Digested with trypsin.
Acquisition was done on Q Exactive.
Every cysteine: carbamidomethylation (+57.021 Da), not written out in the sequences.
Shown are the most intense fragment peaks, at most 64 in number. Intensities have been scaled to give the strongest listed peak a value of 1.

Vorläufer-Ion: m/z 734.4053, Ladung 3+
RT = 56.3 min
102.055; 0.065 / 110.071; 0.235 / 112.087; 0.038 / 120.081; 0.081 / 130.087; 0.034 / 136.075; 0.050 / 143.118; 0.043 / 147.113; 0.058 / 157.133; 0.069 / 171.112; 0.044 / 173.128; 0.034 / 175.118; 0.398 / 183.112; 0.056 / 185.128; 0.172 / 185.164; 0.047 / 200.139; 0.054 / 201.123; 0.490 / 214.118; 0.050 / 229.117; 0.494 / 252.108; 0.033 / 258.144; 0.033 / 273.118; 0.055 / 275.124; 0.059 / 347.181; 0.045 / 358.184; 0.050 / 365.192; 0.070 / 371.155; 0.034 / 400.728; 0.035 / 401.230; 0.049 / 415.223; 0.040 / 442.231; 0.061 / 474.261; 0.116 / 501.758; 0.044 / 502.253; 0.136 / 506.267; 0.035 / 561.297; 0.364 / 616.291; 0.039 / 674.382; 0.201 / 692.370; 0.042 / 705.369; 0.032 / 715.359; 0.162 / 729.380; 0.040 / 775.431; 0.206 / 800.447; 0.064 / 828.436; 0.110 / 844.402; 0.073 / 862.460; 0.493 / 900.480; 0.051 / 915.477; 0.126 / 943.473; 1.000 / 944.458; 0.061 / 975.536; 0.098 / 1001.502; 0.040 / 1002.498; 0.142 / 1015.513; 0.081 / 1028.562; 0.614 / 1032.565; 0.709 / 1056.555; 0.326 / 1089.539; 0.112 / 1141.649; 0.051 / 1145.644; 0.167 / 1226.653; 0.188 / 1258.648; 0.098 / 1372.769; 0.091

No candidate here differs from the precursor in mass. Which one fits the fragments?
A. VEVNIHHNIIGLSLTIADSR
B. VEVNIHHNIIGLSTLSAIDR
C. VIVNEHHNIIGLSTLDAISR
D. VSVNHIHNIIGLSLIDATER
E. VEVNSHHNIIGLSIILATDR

VEVNIHHNIIGLSTLSAIDR, choice B.

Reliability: 0.99
Peak annotations:
175.118  y1 +R
474.261  y4 +AID
561.297  y5 +S
674.382  y6 +L
775.431  y7 +T
862.460  y8 +S
975.536  y9 +L
1032.565  y10 +G
1145.644  y11 +I
1372.769  y13 +NI
229.117  b2 +VE
442.231  b4 +VN
692.370  b6 +IH
415.223  b7++ +H
943.473  b8 +N
1056.555  b9 +I
1226.653  b11 +IG
273.118  y2-NH3
201.123  a2
915.477  a8
1028.562  a9
143.118  int. IG-CO
157.133  int. AI-CO
171.112  int. IG
185.128  int. AI
214.118  int. VN
252.108  int. HN
258.144  int. GLS
275.124  int. HH
365.192  int. NIH
502.253  int. NIHH
102.055  Imm-E
110.071  Imm-H
112.087  Imm-R-NH3